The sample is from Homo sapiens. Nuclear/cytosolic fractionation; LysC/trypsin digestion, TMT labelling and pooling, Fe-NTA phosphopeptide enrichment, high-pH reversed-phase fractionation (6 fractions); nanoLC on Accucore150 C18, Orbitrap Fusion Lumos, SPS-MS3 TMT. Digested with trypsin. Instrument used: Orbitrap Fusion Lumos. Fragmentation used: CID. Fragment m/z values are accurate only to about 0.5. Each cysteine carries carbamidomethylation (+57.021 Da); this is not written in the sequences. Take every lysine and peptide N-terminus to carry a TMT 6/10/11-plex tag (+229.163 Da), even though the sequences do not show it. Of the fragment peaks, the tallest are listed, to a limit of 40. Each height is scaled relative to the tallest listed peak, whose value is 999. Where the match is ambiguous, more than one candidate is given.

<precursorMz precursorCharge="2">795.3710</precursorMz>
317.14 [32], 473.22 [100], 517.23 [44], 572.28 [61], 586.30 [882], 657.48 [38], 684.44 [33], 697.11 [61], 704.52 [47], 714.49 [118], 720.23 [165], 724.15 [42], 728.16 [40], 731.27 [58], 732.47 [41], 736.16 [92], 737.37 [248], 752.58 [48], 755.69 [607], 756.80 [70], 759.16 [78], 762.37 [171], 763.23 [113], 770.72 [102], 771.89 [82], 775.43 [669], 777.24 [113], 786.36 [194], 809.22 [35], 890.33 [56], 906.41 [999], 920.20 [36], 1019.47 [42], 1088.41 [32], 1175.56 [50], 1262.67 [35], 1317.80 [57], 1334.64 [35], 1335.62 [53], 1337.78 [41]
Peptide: SSLS(+79.97)PPSSAYER (98%)
Modified residues: phosphorylation on S4; Chemical formula: C62[13C]4H106N16[15N]O26P; Error: -3.9 ppm; Share of listed intensity explained: 40%; Cleavages seen: 4 of 11; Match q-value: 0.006; From protein: Histone-lysine N-methyltransferase SETD2 (SETD2, Q9BYW2); Location: 2079-2090; Measured neutral mass: 1588.727 Da
Ion assignments: y7 = 809.22 | y8 = 906.41 | b1 = 317.14 | b3 = 517.23 | b4 = 684.44 | y10-H3PO4 = 1088.41 | y11-H3PO4 = 1175.56 | b4-H3PO4 = 586.30 | b11-H3PO4 = 1317.80 | p-H2O²⁺ = 786.36